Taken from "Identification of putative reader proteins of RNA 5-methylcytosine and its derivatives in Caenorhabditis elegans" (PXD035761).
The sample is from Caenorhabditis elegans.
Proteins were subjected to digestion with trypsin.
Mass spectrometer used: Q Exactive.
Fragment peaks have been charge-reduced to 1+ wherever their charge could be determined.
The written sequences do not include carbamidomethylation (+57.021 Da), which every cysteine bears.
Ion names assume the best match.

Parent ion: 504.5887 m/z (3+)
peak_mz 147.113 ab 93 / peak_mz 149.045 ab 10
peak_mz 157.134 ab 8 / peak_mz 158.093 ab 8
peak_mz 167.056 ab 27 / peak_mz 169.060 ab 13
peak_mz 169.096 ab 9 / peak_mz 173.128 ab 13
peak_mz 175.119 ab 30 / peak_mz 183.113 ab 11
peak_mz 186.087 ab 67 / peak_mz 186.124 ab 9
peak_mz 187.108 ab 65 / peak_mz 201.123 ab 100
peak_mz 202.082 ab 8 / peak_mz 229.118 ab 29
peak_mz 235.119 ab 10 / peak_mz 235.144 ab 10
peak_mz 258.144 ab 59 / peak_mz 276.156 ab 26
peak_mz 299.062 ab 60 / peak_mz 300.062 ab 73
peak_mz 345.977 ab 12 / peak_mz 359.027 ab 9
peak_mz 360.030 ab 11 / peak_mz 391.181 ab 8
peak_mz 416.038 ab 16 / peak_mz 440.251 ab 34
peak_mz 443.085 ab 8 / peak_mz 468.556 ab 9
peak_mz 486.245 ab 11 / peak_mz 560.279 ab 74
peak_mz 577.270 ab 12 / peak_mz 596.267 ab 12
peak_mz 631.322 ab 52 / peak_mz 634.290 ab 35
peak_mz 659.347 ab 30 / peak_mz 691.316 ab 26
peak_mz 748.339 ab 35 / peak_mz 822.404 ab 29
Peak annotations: y1 (147.11) | y2 (276.16) | b4 (440.25) | y2-H2O (258.14) | b5-NH3 (560.28) | a2 (187.11)
ID: DVKPHNVM(+15.99)IDAEK, probability 90%
Modified residues: oxidation on M8 | Calculated mass: 1510.7450 Da | Precursor mass error: -0.5 ppm | Share of listed intensity explained: 30% | Cleavages seen: 3 of 12 | Protein's organism: Caenorhabditis elegans